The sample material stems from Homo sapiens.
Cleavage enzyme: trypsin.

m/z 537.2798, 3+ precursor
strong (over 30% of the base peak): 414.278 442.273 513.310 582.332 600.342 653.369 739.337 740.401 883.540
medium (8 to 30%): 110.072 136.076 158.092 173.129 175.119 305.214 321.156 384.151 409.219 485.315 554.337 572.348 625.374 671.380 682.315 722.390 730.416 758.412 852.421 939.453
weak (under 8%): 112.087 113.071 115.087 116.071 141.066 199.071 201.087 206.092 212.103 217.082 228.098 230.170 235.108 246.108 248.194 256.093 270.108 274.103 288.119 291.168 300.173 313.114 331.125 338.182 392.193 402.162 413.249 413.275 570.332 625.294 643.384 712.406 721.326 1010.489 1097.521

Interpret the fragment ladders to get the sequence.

The precursor's neutral mass is 1608.818 Da, given m/z 537.2798 and charge 3+.

y series, read from the C-terminus, beginning at water plus a proton (19.018):
y1 175.119: +156.101 = R
y2 338.182: +163.063 = Y
y3 409.219: +71.037 = A
y5 625.294: +216.075 = a mass that would fit D + T, or E + S
y6 682.315: +57.021 = G
y7 739.337: +57.022 = G
y8 852.421: +113.084 = L/I
y9 939.453: +87.032 = S
y10 1010.489: +71.036 = A
y11 1097.521: +87.032 = S
The whole peptide (MH+) lies 512.30 above the last y ion, matching a mass that would fit A + H, after taking off the terminal +304.21

Reading from the N-terminal end, the b series starts at a proton (1.007):
b1 442.273: +441.266 = H with the terminal +304.21
b2 513.310: +71.037 = A
b3 600.342: +87.032 = S
b4 671.380: +71.038 = A
b5 758.412: +87.032 = S

Partial sequence: (tmtpro)-HASASLGG<216.075>AYR. L = Leu or Ile.

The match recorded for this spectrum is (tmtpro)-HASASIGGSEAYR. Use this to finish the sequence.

Gap 216.075 -> SE (216.075)
Calculated mass 1608.818 Da; observed 1608.818 Da.

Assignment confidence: secure
Fragment assignments: imm H 110.072; imm R-NH3 112.087; imm Y 136.076; y1-NH3 158.092; y1 175.119; internal SE-H2O 199.071; internal EA 201.087; internal SE 217.082; internal SAS-H2O 228.098; internal AY 235.108; internal SAS 246.108; internal GSE-H2O 256.093; internal SEA-H2O 270.108; internal GSE 274.103; internal SEA 288.119; whole tag 305.214; y2-NH3 321.156; internal GGSE 331.125; y2 338.182; y3-NH3 392.193; y3 409.219; a1 414.278; b1 442.273; a2 485.315; b2 513.310; a3 572.348; b3-H2O 582.332; b3 600.342; y5 625.294; a4 643.384; b4-H2O 653.369; b4 671.380; y6 682.315; y7-H2O 721.326; a5 730.416; y7 739.337; b5-H2O 740.401; b5 758.412; y8 852.421; y9 939.453; y10 1010.489; y11 1097.521